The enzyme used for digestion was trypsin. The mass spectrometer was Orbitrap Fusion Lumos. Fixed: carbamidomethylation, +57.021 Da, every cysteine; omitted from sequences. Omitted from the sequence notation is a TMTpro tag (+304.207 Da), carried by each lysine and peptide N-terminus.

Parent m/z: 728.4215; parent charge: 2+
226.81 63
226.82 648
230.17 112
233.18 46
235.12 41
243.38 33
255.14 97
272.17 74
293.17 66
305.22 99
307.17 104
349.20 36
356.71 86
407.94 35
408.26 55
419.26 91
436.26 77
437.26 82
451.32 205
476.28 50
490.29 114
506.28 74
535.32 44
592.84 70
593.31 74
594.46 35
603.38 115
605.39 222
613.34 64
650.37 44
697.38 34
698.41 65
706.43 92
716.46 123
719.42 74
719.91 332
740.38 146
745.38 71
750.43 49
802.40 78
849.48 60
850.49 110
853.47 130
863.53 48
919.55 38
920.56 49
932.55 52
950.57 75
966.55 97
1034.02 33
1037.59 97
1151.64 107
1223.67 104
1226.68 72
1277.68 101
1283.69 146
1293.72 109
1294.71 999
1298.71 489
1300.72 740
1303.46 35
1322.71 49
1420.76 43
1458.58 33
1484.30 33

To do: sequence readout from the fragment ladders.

For the precursor at m/z 728.4215 in charge state 2+, the neutral mass is 1454.828 Da.

Reading from the C-terminal end, the y series starts at water plus a proton (19.018):
y2 272.17: +253.15 = a gap that could be P + R
y4 506.28: +234.11 = a gap that could be A + Y, or F + S, or H + P
y5 593.31: +87.03 = S
y6 740.38: +147.07 = F
y7 853.47: +113.09 = L/I
y8 966.55: +113.08 = L/I
y9 1037.59: +71.04 = A
Remaining mass between the last y ion and MH+: 418.25 = N with the terminal +304.21

b ladder, read from the N-terminal end, beginning with a proton (1.007):
b1 419.26: +418.25 = N with the terminal +304.21
b2 490.29: +71.03 = A
b3 603.38: +113.09 = L/I
b4 716.46: +113.08 = L/I
b5 863.53: +147.07 = F
b6 950.57: +87.04 = S

From these steps alone: NALLFS{234.11}{253.15}. Mass does not tell L from I, so L stands for either.

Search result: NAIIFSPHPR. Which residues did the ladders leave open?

PH weighs 234.112, for the gap of 234.11.
PR weighs 253.154, for the gap of 253.15.
Whole peptide: calculated 1454.832 Da, measured 1454.828.

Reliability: almost certain
Peak annotations: y2 at 272.17 | y4 at 506.28 | y5 at 593.31 | y6 at 740.38 | y7 at 853.47 | y8 at 966.55 | y9 at 1037.59 | b1 at 419.26 | b2 at 490.29 | b3 at 603.38 | b4 at 716.46 | b5 at 863.53 | b6 at 950.57 | b8++ at 592.84 | y2-NH3 at 255.14 | b6-H2O at 932.55 | precursor-H2O++ at 719.42 | precursor-NH3++ at 719.91 | cleaved tag at 305.22